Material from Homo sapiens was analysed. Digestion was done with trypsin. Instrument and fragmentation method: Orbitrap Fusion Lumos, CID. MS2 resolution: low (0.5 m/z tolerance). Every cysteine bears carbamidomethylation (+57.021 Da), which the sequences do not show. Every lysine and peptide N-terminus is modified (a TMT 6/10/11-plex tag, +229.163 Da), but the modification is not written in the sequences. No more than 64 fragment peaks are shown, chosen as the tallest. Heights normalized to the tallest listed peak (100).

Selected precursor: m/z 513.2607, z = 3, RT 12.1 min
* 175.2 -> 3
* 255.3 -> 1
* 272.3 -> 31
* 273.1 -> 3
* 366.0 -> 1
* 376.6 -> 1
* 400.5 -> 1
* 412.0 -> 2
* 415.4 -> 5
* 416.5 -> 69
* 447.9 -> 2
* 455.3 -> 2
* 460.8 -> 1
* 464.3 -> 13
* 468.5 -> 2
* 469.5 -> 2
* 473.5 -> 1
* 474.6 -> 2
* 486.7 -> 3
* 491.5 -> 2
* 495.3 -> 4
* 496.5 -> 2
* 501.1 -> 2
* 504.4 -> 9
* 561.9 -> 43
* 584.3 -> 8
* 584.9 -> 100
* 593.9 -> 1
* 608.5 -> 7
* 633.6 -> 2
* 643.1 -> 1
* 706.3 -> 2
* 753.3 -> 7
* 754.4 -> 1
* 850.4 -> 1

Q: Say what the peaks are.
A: y1 +R at 175.2 | y2 +P at 272.3 | y9 2+ at 561.9 | b2 +AD at 416.5 | y6-H3PO4 at 608.5 | y8-H3PO4 2+ at 464.3 | y8-H2O 2+ at 504.4 | b3-H2O at 495.3 | b9-H3PO4 2+ at 584.9 | b10-H3PO4 2+ at 633.6

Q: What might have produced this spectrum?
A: {"ADPYRPVAS[Phospho]PR": 0.99}